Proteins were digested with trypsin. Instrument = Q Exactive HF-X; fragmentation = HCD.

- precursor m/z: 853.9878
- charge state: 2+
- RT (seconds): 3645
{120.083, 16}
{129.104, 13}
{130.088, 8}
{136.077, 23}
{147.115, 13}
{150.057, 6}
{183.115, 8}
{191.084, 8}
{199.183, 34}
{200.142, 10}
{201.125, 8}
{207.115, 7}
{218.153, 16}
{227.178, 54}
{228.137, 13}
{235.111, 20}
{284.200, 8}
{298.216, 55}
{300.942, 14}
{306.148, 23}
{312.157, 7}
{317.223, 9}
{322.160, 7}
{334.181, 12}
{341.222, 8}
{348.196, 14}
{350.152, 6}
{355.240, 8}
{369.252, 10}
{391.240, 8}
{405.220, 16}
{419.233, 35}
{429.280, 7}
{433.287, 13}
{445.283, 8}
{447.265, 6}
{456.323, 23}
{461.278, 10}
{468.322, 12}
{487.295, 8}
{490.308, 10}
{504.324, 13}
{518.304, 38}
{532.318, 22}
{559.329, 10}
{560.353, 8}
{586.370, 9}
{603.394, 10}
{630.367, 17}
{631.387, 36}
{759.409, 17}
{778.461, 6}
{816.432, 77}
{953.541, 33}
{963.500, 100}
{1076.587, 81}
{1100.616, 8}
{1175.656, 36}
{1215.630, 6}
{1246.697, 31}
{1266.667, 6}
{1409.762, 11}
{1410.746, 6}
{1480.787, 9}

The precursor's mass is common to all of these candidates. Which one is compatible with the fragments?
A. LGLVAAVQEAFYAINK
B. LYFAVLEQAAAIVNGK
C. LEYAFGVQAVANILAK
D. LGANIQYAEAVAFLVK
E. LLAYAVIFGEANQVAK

Choose E, LLAYAVIFGEANQVAK.

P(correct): 0.99
Fragment matches:
147.115  y1
218.153  y2
317.223  y3
445.283  y4
559.329  y5
630.367  y6
759.409  y7
816.432  y8
963.500  y9
1076.587  y10
1175.656  y11
1246.697  y12
1409.762  y13
1480.787  y14
227.178  b2
298.216  b3
461.278  b4
532.318  b5
631.387  b6
129.104  y1-H2O
130.088  y1-NH3
200.142  y2-H2O
201.125  y2-NH3
199.183  a2
433.287  a4
504.324  a5
603.394  a6
207.115  int(AY-CO)
228.137  int(QV)
235.111  int(AY)
284.200  int(AVI)
306.148  int(AYA)
334.181  int(YAV)
348.196  int(LAY)
405.220  int(AYAV)
419.233  int(LAYA)
447.265  int(YAVI)
120.083  imm F
136.077  imm Y